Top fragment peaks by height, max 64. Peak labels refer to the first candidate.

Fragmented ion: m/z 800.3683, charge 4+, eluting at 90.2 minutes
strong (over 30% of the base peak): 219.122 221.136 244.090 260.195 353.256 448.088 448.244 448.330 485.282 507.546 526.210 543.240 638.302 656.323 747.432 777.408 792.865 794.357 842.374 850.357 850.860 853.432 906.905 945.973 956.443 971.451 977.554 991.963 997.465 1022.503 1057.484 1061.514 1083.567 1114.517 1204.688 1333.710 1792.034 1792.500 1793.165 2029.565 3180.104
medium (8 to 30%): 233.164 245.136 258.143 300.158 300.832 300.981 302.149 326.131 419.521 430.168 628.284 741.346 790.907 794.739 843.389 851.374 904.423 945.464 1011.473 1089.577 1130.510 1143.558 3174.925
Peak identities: 244.09 b2; 258.14 y2-H2O; 302.15 internal-MAV; 326.13 b3-NH3; 430.17 internal-WEN; 526.21 b5-NH3; 543.24 b5; 638.30 b6-H2O; 656.32 b6; 741.35 y13 2+; 792.87 y14 2+; 850.36 y15 2+; 850.86 y15 2+ isotope; 853.43 y7; 906.91 y16 2+; 956.44 y17 2+; 971.45 b8; 991.96 y18 2+; 1057.48 y19 2+; 1114.52 y20 2+
Likeliest peptide: QDVEALWENMAVIDCFASDHAPHTLEEK
Estimated probability: 90%
Molecular formula: C139H208N36O47S2; Calculated monoisotopic mass: 3197.4434 Da; Precursor error: +0.2 ppm; Explained intensity: 40%; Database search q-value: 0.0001; Source protein: Multifunctional protein CAD (CAD, P27708); Residues: 1668-1695; Protein's organism: Homo sapiens; Measured neutral mass: 3197.444 Da

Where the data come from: Organism: Homo sapiens. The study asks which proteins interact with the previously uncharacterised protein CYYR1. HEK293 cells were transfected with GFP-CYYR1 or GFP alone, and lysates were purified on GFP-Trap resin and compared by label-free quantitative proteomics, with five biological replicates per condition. Sample details: strain: HEK293; material: cell lysate; extract: GFP-Trap affinity pull-down. Peptides were produced with trypsin as the protease. Mass spectrometer Q Exactive HF-X, fragmentation HCD.